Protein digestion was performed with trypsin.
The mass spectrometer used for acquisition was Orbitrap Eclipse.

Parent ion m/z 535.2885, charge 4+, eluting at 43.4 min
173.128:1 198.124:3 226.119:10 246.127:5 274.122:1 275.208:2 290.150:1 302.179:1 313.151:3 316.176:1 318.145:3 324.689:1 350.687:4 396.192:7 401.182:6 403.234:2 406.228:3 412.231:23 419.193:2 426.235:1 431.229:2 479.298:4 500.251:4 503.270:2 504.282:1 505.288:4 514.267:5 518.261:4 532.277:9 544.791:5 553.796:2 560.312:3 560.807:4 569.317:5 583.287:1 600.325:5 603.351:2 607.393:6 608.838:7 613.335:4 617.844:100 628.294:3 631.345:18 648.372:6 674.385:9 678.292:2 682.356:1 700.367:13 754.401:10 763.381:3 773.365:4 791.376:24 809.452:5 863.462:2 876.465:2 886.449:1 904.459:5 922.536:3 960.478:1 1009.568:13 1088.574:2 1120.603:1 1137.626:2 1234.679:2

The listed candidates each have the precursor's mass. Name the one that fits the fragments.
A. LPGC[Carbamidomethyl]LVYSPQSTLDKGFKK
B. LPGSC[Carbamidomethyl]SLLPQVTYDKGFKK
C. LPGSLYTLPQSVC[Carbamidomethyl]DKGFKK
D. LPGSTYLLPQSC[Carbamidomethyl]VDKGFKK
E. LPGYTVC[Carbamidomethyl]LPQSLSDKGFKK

E - LPGYTVC[Carbamidomethyl]LPQSLSDKGFKK.

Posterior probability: 98%
Peak assignments:
y2 275.208
y4 479.298
y5 607.393
y7 809.452
y8 922.536
y9 1009.568
y9²⁺ 505.288
y10 1137.626
y10²⁺ 569.317
y11 1234.679
y11²⁺ 617.844
y11³⁺ 412.231
y12²⁺ 674.385
y13²⁺ 754.401
y13³⁺ 503.270
b4 431.229
b5 532.277
b6 631.345
b7 791.376
b8 904.459
y10-NH3 1120.603
y10-H2O²⁺ 560.312
y10-NH3²⁺ 560.807
y11-H2O²⁺ 608.838
b5-H2O 514.267
b6-H2O 613.335
b7-H2O 773.365
b8-H2O 886.449
a4 403.234
a5 504.282
a6 603.351
a7 763.381
a8 876.465
int(PQ-CO) 198.124
int(PQ) 226.119
int(C[Carbamidomethyl]L-CO) 246.127
int(C[Carbamidomethyl]L) 274.122
int(PQS) 313.151
int(PGY) 318.145
int(PGYT) 419.193
int(LPQS) 426.235
int(PGYTV) 518.261
int(PQSLSD) 628.294
int(PGYTVC[Carbamidomethyl]) 678.292